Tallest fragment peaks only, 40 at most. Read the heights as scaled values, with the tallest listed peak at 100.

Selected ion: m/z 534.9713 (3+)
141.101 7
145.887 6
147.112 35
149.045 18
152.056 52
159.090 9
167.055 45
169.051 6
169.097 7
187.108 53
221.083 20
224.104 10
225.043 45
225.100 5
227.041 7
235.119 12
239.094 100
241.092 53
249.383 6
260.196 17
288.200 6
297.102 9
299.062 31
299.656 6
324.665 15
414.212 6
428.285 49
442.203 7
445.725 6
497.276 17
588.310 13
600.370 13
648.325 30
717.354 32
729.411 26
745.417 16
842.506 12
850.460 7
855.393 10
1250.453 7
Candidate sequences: {"IPHYHLLEATPAIK": "secure"}
Modifications: none; Molecular formula: C76H119N19O19; Monoisotopic mass: 1601.8930 Da; Intensity explained: 28%; Bonds covered: 7 of 13; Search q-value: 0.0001; Protein match: Delta(12) fatty acid desaturase fat-2 (fat-2, G5EGA5); Residues: 305-318; Precursor neutral mass: 1601.892 Da
What each peak is: y1 = 147.112, y2 = 260.196, b5 2+ = 324.665, int. YHL = 414.212, y4 = 428.285, y13 3+ = 497.276, b10 2+ = 588.310, y6 = 600.370, b5 = 648.325, y7 = 729.411, y13 2+ = 745.417

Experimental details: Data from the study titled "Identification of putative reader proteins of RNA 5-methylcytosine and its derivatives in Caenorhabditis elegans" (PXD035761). The sample originates from Caenorhabditis elegans. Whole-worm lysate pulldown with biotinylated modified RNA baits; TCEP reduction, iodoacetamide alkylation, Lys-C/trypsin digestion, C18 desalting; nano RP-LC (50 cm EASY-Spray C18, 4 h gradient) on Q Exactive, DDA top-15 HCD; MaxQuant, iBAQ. The sample: material: whole worm lysate, RNA bait pulldown; time: gravid adult; medium: NGM plates with E. coli HB101. The peptides come from proteins digested with trypsin. Acquisition was done on Q Exactive. Note that fragments of known charge are reported as if singly charged.